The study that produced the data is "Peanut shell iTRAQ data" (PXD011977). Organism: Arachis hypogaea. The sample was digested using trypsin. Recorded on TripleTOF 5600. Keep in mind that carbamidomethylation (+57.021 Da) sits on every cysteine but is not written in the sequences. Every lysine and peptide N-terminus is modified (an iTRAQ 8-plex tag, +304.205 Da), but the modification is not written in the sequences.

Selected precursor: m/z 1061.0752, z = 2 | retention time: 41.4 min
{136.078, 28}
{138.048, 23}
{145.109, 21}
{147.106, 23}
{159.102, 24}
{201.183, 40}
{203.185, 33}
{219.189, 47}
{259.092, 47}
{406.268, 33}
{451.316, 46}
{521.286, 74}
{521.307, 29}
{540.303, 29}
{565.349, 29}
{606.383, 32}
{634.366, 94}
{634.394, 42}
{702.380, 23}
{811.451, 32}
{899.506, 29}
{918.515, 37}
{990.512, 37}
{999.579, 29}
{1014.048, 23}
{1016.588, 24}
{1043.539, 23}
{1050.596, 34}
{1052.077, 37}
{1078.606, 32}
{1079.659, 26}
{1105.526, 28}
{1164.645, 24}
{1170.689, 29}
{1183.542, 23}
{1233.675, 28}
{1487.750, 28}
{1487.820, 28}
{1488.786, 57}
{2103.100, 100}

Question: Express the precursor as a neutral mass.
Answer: Neutral mass: 2120.136 Da; formula: (m/z − 1.00728) × 2.

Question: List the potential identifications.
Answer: TDLPSVVDMYMNK [99%]

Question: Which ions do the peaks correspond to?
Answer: 451.316: y1; 521.286: b2; 634.366: b3; 899.506: b6-H2O; 990.512: y5; 1016.588: b7; 1105.526: y6; 1487.750: y10

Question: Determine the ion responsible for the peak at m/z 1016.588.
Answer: At m/z 1016.588: b7, corresponding to the first 7 residues (TDLPSVV), charge 1+.

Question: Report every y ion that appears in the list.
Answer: y1, y5, y6 and y10.